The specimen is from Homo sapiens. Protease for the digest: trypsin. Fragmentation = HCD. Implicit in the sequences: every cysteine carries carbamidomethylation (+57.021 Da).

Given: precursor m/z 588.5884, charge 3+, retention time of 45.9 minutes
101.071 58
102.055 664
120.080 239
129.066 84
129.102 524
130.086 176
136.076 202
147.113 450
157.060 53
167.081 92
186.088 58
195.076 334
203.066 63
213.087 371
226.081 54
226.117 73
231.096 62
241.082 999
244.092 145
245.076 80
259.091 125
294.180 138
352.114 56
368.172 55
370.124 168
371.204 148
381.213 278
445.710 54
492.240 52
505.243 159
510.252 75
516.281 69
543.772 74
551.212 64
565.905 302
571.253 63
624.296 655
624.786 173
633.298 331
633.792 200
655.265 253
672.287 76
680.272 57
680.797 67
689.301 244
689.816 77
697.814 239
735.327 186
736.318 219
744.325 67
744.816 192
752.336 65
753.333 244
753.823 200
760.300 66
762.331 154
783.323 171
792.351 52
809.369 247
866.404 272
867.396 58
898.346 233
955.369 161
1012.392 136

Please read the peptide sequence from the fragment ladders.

The neutral mass is 1762.743 Da for the 3+ precursor at m/z 588.5884.

Reading from the C-terminal end, the y series starts at water plus a proton (19.018):
y1 147.113: +128.095 = K
y2 294.180: +147.067 = F
y3 381.213: +87.033 = S
y4 510.252: +129.039 = E
y5 624.296: +114.044 = N
y7 809.369: +185.073 = a gap consistent with A + N, or G + Q
y8 866.404: +57.035 = G
From: last y ion; to: whole peptide (MH+); difference: 897.35 = an unassigned stretch

From a start of one proton (1.007), the b ions read from the N-terminal end:
b? 241.082: +240.075 = an unassigned stretch
b? 370.124: +129.042 = E
b? 655.265: +285.141 = a gap consistent with E + R, or V + W
b? 783.323: +128.058 = Q
b? 898.346: +115.023 = D
b? 955.369: +57.023 = G
b? 1012.392: +57.023 = G

The complement of y 624.296 lies 128.07 from b 1012.392: Q

Putting the steps together: [240.075]E[285.141]QDGGQNESFK. This is not a full sequence.

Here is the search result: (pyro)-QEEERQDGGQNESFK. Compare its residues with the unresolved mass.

The gap of 240.075 is (pyro)-QE, calculated 240.075.
The gap of 285.141 is ER, calculated 285.144.
Total: 1762.739 Da calculated, 1762.743 Da from the precursor.

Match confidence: almost certain, 99%
Fragment matches:
ion	m/z
imm. Q	101.071
imm. E	102.055
imm. F	120.080
y_1-H2O	129.102
y_1-NH3	130.086
y_1	147.113
int(GQ)	186.088
a_2	213.087
int(EE-CO)	231.096
b_2	241.082
int(QD)	244.092
int(EE)	259.091
y_2	294.180
b_3-H2O	352.114
y_6-NH3^2+	368.172
b_3	370.124
y_3	381.213
y_4-H2O	492.240
y_4	510.252
y_5	624.296
y_11-NH3^2+	624.786
y_11^2+	633.298
b_5	655.265
y_12-NH3^2+	689.301
y_12^2+	697.814
y_6-NH3	735.327
y_13-H2O^2+	753.333
y_13-NH3^2+	753.823
y_13^2+	762.331
b_6	783.323
y_7-NH3	792.351
y_7	809.369
y_8	866.404
b_7	898.346
b_8	955.369
b_9	1012.392